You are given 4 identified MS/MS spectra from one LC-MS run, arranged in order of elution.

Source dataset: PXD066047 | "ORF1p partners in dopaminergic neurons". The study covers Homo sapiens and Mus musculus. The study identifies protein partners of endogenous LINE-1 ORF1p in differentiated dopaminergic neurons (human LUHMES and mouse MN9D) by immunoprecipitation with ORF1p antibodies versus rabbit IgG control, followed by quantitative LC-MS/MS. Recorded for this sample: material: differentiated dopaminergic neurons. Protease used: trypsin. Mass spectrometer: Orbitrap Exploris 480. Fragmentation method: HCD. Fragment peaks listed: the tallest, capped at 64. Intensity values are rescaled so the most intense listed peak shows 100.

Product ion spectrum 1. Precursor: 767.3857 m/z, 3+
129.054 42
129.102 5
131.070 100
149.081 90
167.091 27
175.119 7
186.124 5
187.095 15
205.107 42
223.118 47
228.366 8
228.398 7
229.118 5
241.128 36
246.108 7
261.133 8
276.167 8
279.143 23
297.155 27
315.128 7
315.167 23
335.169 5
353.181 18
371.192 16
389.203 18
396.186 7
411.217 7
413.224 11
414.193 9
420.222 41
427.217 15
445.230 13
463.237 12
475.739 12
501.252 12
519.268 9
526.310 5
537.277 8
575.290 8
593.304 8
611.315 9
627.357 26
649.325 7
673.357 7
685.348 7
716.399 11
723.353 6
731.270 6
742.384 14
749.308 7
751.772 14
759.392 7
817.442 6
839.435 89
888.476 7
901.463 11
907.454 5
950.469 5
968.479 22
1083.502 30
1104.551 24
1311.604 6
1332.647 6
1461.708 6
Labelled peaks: y1 = 175.119 | y2 = 276.167 | y3 = 413.224 | y4 = 526.310 | y5 = 627.357 | y6 = 742.384 | y7 = 839.435 | y7^2 = 420.222 | y8 = 968.479 | y9 = 1083.502 | y11 = 1311.604 | b3 = 246.108 | b8 = 716.399 | b9 = 817.442 | b10 = 888.476 | b12 = 1104.551 | b15 = 1461.708 | y7-H2O^2 = 411.217 | y8-H2O = 950.469 | y8-H2O^2 = 475.739 | b4-H2O = 315.128 | b5-H2O = 414.193 | int PDTL = 427.217
Rank 1: SGTSVGKVTATDLDEPDTLHTR
Probability: 0.99

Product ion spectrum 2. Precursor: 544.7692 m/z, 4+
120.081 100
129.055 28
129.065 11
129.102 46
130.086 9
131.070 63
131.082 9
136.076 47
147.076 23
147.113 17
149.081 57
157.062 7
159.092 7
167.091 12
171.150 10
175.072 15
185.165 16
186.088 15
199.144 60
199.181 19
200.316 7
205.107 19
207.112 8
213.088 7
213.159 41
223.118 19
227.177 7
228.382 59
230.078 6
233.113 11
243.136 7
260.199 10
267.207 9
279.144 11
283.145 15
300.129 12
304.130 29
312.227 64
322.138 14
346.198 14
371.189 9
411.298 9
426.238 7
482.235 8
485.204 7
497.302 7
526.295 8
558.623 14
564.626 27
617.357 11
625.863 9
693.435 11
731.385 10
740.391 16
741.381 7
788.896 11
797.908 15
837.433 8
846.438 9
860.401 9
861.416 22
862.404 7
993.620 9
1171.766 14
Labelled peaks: y1 = 147.113 | y2 = 260.199 | y6 = 693.435 | y9 = 993.620 | y9^2 = 497.302 | y11^2 = 625.863 | y14^2 = 740.391 | y15^2 = 797.908 | y16^2 = 846.438 | y16^3 = 564.626 | b2 = 175.072 | b3 = 322.138 | b4 = 485.204 | y1-H2O = 129.102 | y1-NH3 = 130.086 | y11-NH3^2 = 617.357 | y14-H2O^2 = 731.385 | y15-H2O^2 = 788.896 | y16-H2O^2 = 837.433 | b2-H2O = 157.062 | b3-H2O = 304.130 | a2 = 147.076 | int DGG = 230.078 | imm. F = 120.081 | imm. Y = 136.076
Rank 1: SSFYPDGGDQETAKTGKFLK
Probability: 0.99

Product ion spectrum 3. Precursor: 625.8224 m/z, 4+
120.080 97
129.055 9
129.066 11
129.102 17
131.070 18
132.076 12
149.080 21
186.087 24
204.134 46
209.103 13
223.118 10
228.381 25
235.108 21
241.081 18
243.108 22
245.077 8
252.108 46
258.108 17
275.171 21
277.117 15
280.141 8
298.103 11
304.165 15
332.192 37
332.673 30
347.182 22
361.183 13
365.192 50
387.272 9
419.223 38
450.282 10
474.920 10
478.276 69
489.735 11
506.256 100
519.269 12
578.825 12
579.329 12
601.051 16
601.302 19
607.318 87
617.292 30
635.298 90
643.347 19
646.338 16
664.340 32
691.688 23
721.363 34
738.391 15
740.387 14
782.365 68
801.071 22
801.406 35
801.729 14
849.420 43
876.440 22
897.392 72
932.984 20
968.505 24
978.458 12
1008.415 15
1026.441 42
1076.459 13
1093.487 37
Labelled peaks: y3 = 387.272 | y10^2 = 578.825 | y11^2 = 643.347 | y12^3 = 474.920 | y13^2 = 740.387 | y16^2 = 876.440 | y17^2 = 932.984 | y18^2 = 968.505 | y19^3 = 691.688 | y23^3 = 801.071 | y23^4 = 601.051 | a2 = 129.102 | y10^2 13C = 579.329 | y23^4 13C = 601.302 | y23^3 13C = 801.406
Rank 1: VGEAAHALGNTGHEIGRQAEDVIR
Probability: 0.90

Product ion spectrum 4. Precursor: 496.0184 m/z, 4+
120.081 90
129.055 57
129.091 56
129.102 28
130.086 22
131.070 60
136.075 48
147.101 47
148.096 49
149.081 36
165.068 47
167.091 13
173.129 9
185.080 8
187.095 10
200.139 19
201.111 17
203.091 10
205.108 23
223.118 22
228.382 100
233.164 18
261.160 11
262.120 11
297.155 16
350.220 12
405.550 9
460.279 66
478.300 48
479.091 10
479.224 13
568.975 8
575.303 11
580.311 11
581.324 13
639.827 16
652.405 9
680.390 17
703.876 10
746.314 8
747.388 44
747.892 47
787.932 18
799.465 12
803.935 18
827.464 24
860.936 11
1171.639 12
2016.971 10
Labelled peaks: y7^2 = 460.279 | y9^2 = 575.303 | y10^2 = 639.827 | y11^2 = 703.876 | y12^2 = 747.388 | y13^2 = 803.935 | b2 = 261.160 | a2 = 233.164 | imm. F = 120.081 | imm. Y = 136.075 | y12^2 13C = 747.892
Rank 1: LFNLSKEDDVRQYVVR
Probability: 0.90